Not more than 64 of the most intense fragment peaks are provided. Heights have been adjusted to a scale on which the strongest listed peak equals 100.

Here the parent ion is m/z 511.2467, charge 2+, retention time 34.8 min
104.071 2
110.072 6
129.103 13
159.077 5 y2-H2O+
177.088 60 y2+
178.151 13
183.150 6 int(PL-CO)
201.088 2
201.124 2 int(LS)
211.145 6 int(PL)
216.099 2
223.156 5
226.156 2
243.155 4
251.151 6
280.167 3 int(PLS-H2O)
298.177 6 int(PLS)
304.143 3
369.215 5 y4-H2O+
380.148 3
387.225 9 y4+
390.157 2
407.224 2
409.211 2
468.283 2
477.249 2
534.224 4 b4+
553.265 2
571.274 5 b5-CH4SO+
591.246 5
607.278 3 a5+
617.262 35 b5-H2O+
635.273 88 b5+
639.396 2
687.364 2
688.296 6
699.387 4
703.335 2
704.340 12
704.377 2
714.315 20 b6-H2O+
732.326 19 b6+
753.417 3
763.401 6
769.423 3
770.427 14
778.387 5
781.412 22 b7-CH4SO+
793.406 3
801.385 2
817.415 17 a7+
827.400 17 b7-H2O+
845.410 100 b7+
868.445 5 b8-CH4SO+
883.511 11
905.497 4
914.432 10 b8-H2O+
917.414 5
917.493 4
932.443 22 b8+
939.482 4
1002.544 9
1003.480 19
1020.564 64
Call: KEM[Oxidation]ETPLSA
Conf.: confident
Calculated monoisotopic mass: 1020.4798 Da | Matched intensity: 64% | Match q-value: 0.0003 | Source protein: BAG family molecular chaperone regulator 1 (BAG1, Q99933) | Location: 198-206 | Species: Homo sapiens | Precursor neutral mass: 1020.479 Da

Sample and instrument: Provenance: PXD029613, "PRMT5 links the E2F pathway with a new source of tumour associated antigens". Taxon: Homo sapiens. The peptides were analyzed without enzymatic digestion. Data acquired on Orbitrap Fusion Lumos.